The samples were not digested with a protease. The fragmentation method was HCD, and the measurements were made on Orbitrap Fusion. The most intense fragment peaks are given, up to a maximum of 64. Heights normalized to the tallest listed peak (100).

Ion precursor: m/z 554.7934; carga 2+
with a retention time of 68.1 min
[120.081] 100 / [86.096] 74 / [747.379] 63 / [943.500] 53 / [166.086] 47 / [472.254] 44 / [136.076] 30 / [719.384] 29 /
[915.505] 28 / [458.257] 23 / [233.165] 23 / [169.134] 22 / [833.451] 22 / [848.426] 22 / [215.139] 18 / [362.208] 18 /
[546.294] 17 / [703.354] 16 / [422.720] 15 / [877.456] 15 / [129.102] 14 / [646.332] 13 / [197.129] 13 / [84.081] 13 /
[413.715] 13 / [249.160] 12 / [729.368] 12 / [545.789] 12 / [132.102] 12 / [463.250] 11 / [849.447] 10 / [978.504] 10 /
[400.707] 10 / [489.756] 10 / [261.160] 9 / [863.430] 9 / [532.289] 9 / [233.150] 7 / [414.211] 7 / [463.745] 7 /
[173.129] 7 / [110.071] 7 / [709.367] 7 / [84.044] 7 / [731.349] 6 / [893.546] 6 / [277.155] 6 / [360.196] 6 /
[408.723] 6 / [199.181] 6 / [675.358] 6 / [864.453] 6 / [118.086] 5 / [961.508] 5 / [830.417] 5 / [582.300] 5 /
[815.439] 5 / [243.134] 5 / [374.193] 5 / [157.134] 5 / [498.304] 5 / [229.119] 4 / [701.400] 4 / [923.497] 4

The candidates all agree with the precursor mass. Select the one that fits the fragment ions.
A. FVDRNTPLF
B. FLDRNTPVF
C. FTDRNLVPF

B fits best. Matched b and y ions by option: 5 for A, 12 for B and 7 for C.

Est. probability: 99%
Fragment matches:
86.096: imm. L/I
120.081: imm. F
166.086: y1
169.134: int PV-CO
197.129: int PV
229.119: int LD
233.165: a2
261.160: b2
362.208: y3
374.193: b6²⁺
413.715: b7-H2O²⁺
414.211: b7-NH3²⁺
422.720: b7²⁺
463.745: b8-NH3²⁺
472.254: b8²⁺
532.289: b4
545.789: prec-H2O²⁺
646.332: b5
719.384: a6
729.368: b6-H2O
747.379: b6
830.417: y7-H2O
848.426: y7
915.505: a8
943.500: b8
961.508: y8
Probable second peptide in the scan: YLFREPATI, charge 2, m/z 555.30; its peaks: y1 132.102, y2 233.150, b2 277.155, b5 709.367, y7 833.451, b7 877.456, b8 978.504